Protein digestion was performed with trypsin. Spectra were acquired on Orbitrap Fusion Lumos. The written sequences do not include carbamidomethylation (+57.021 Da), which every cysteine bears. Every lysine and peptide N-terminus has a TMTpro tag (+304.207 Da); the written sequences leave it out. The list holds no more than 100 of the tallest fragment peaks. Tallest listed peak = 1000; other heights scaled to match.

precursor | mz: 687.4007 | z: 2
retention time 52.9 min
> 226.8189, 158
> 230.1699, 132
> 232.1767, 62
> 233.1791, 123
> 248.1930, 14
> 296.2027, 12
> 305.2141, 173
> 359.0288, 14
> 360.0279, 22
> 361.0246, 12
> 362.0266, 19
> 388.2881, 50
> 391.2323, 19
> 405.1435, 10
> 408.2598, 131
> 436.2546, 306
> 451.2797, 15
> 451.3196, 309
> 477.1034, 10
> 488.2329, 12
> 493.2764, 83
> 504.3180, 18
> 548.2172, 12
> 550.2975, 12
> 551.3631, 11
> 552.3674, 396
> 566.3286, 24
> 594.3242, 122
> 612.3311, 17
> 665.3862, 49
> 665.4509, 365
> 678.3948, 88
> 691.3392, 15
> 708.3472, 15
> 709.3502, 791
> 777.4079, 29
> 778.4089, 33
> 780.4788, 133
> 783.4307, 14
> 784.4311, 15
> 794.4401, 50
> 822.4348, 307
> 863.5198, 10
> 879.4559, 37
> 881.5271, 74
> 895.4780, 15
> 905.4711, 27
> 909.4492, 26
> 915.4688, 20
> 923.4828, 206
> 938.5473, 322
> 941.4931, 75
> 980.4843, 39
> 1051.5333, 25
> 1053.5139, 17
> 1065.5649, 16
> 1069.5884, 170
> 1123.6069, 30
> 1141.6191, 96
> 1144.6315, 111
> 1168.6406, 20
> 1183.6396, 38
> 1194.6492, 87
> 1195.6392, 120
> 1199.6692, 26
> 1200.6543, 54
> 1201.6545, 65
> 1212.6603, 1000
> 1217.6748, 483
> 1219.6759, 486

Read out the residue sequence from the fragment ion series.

Converting the precursor at m/z 687.4007 (2+) to neutral mass gives 1372.787 Da.

With water plus a proton (19.018) as the starting point, the y ladder from the C-terminus reads:
y1 451.3196: +432.3018 = K(+304.21)
y2 552.3674: +101.0478 = T
y3 665.4509: +113.0835 = L/I
y4 780.4788: +115.0279 = D
y5 881.5271: +101.0483 = T
y6 938.5473: +57.0202 = G
Remaining mass between the last y ion and MH+: 435.25 = M with the terminal +304.21

Take a proton (1.007) as the start and read the b series from the N-terminus:
b1 436.2546: +435.2473 = M with the terminal +304.21
b2 493.2764: +57.0218 = G
b3 594.3242: +101.0478 = T
b4 709.3502: +115.0260 = D
b5 822.4348: +113.0846 = L/I
b6 923.4828: +101.0480 = T
Delta (MH+ - H2O - last b): 432.30 = K(+304.21)

MGTDITK matches; calculated mass 1372.788 Da. The steps do not tell L from I, so the letters chosen there are not shown by the ladders.

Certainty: near certain
Marked peaks: 305.2141 = intact tag | 408.2598 = a1 | 436.2546 = b1 | 451.3196 = y1 | 493.2764 = b2 | 552.3674 = y2 | 566.3286 = a3 | 594.3242 = b3 | 665.4509 = y3 | 678.3948 = precursor-H2O++ | 691.3392 = b4-H2O | 709.3502 = b4 | 780.4788 = y4 | 794.4401 = a5 | 822.4348 = b5 | 863.5198 = y5-H2O | 881.5271 = y5 | 905.4711 = b6-H2O | 923.4828 = b6 | 938.5473 = y6